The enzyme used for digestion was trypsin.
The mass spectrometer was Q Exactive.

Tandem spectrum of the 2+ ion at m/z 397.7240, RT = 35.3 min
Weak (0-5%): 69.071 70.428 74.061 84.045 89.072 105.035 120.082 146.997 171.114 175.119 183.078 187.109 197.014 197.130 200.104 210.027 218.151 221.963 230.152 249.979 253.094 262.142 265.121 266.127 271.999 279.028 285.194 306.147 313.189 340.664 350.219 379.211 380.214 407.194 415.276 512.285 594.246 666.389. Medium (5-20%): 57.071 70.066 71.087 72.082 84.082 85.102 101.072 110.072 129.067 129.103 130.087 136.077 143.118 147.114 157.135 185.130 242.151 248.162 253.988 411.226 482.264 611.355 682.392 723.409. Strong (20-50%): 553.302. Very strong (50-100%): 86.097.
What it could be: {"AGLAAYTK": "99%"}
Elemental formula: C36H59N9O11
Calculated mass: 793.4334 Da
Error: +0.1 ppm
Share of listed intensity explained: 66%
Bond coverage: 7 of 7
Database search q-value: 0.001
Observed mass: 793.433 Da
Assignments:
mz,ion
86.097,imm. L/I
553.302,y5
248.162,y2
129.103,y1-H2O
157.135,internal-LA-CO
147.114,y1
482.264,y4
84.082,imm. K-NH3
185.130,internal-LA
129.067,b2
242.151,b3
136.077,imm. Y
101.072,a2
723.409,y7
143.118,internal-GL-CO
411.226,y3
130.087,y1-NH3
171.114,internal-GL
666.389,y6
230.152,y2-H2O
313.189,b4
265.121,internal-YT
74.061,imm. T
407.194,internal-AAYT
285.194,a4
306.147,internal-AAY